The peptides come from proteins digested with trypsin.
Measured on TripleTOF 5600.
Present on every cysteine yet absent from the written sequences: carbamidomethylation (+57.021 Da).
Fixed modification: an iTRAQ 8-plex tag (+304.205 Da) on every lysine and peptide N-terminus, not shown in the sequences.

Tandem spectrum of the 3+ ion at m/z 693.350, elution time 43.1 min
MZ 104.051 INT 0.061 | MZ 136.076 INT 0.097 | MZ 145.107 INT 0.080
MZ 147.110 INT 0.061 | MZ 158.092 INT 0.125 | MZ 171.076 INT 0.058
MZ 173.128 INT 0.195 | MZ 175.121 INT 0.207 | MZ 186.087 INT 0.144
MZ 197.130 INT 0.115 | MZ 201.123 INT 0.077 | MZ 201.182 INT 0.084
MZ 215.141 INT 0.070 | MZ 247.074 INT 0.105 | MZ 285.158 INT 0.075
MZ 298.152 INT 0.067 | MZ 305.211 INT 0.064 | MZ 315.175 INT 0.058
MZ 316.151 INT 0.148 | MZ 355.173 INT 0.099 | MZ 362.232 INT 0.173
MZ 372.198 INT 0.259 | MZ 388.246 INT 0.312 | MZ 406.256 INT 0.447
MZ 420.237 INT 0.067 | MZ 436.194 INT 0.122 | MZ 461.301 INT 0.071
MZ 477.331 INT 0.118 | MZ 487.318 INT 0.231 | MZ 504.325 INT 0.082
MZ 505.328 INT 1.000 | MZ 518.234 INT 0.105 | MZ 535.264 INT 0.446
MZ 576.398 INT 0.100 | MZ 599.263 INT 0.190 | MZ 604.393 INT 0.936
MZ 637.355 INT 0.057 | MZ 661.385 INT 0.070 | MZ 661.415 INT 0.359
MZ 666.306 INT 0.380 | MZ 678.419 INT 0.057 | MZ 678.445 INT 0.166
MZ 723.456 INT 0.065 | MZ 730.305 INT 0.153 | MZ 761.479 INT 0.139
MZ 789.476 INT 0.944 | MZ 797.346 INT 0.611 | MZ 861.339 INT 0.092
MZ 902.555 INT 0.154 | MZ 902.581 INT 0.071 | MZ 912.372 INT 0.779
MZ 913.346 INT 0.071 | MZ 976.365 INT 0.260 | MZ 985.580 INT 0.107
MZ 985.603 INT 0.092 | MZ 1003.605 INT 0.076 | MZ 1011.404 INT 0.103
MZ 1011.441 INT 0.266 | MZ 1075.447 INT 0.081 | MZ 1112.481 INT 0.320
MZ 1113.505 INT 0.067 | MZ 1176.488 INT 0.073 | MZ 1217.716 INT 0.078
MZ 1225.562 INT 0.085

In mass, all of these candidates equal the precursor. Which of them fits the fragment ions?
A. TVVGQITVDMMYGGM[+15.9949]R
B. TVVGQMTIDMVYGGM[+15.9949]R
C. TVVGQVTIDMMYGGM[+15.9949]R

Best fit: A
Matching b and y ions: 16 for A, 8 for B and 12 for C.

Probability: 99%
What each peak is: 104.05 [M immonium], 136.08 [Y immonium], 158.09 [y1-NH3], 173.13 [int. TV-CO], 175.12 [y1], 186.09 [int. GQ], 201.12 [int. TV], 247.07 [int. DM], 285.16 [int. VGQ], 305.21 [tag ion], 315.18 [y3-CH4SO], 316.15 [int. TVD], 372.20 [y4-CH4SO], 406.26 [b1], 436.19 [y4], 477.33 [a2], 487.32 [b2-H2O], 505.33 [b2], 535.26 [y5-CH4SO], 576.40 [a3], 599.26 [y5], 604.39 [b3], 661.42 [b4], 666.31 [y6-CH4SO], 730.31 [y6], 761.48 [a5], 789.48 [b5], 797.35 [y7-CH4SO], 861.34 [y7], 902.56 [b6], 912.37 [y8-CH4SO], 976.37 [y8], 985.60 [b7-H2O], 1003.61 [b7], 1011.44 [y9-CH4SO], 1075.45 [y9], 1112.48 [y10-CH4SO], 1176.49 [y10], 1217.72 [b9], 1225.56 [y11-CH4SO]